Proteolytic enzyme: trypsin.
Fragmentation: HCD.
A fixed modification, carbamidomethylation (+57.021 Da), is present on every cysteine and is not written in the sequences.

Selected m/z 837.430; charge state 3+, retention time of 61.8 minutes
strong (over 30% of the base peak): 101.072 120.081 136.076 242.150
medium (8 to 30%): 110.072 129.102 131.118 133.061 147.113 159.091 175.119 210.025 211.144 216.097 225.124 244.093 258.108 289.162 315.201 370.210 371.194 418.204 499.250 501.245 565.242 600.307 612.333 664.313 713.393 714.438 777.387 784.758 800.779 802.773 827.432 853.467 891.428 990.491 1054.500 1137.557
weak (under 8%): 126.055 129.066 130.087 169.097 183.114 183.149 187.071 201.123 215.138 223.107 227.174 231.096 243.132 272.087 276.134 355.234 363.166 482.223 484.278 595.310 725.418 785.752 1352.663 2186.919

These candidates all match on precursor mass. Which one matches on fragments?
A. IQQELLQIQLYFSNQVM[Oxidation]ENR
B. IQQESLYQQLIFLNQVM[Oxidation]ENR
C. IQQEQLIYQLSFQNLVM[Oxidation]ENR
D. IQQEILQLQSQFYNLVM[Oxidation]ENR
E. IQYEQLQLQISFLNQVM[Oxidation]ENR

Final answer: D, IQQEILQLQSQFYNLVM[Oxidation]ENR. Ion types: b and y; matched: 11 for A, 9 for B, 11 for C, 14 for D and 6 for E.

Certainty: 99%
Fragment assignments:
  101.072 Imm-Q
  120.081 Imm-F
  136.076 Imm-Y
  175.119 y1
  215.138 internal EI-CO
  216.097 internal QS
  225.124 b2-NH3
  227.174 internal IL
  242.150 b2
  243.132 internal EI
  244.093 internal EN
  258.108 internal QE
  276.134 internal QF
  289.162 y2
  355.234 internal ILQ
  363.166 internal SQF
  370.210 b3
  371.194 internal QEI
  418.204 y3
  482.223 b4-NH3
  484.278 internal QEIL
  499.250 b4
  501.245 y4-CH4SO
  565.242 y4
  595.310 b5-NH3
  600.307 y5-CH4SO
  612.333 b5
  664.313 y5
  713.393 y6-CH4SO
  725.418 b6
  777.387 y6
  827.432 y7-CH4SO
  853.467 b7
  891.428 y7
  1054.500 y8
  1352.663 y11-CH4SO